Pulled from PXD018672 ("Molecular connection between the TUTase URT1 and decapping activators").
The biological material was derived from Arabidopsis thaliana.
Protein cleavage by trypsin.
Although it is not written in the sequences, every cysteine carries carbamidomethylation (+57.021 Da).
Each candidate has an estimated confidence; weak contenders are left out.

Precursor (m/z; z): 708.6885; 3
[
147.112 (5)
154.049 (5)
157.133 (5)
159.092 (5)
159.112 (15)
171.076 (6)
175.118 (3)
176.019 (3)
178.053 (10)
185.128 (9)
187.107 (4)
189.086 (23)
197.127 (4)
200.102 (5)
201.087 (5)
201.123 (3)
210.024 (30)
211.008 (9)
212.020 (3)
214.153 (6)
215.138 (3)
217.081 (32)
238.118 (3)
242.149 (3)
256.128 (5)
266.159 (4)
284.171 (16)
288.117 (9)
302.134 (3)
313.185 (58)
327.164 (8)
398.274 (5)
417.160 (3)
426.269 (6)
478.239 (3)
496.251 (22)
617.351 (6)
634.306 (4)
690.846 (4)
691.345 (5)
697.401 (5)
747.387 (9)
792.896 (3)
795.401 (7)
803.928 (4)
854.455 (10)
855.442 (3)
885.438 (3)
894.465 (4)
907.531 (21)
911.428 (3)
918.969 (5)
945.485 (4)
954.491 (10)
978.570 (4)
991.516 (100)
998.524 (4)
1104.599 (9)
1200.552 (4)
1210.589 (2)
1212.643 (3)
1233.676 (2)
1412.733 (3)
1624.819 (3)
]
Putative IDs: {"SEAETLLIENLGSRDPDHK": "99%"}
PTMs: none
Elemental formula: C89H146N26O34
Monoisotopic mass: 2123.0495 Da
Cleavages seen: 12 of 18
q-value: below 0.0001
Measured neutral mass: 2123.044 Da
Residues the ladder does not order: S1-E2, E9-L11, G12-D15
Interpreted peaks: 147.11 y1, 284.17 y2, 200.10 y3^2, 496.25 y4, 911.43 y8, 634.31 y11^2, 690.85 y12^2, 747.39 y13^2, 803.93 y14^2, 854.46 y15^2, 918.97 y16^2, 954.49 y17^2, 217.08 b2, 288.12 b3, 417.16 b4, 266.16 y2-H2O, 478.24 y4-H2O, 945.49 y17-H2O^2, 189.09 a2, 302.13 AET internal, 691.35 y12^2 iso1